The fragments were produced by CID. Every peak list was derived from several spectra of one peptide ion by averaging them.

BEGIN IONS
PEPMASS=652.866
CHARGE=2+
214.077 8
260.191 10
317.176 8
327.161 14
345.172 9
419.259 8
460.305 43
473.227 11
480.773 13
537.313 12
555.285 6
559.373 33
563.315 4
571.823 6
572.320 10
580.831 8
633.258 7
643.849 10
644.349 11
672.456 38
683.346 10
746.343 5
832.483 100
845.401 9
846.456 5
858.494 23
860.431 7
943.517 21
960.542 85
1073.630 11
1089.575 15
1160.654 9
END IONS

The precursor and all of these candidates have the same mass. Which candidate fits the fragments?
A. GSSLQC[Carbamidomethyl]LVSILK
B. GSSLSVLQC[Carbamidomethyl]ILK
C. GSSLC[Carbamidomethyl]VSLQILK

Option: A; peptide: GSSLQC[Carbamidomethyl]LVSILK.

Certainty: 0.99
Fragment assignments:
214.077: b3-H2O
260.191: y2
317.176: a4
327.161: b4-H2O
345.172: b4
460.305: y4
473.227: b5
480.773: y8++
537.313: y9++
559.373: y5
571.823: y10-H2O++
572.320: y10-NH3++
580.831: y10++
633.258: b6
643.849: parent-H2O++
644.349: parent-NH3++
672.456: y6
746.343: b7
832.483: y7
845.401: b8
943.517: y8-NH3
960.542: y8
1073.630: y9
1160.654: y10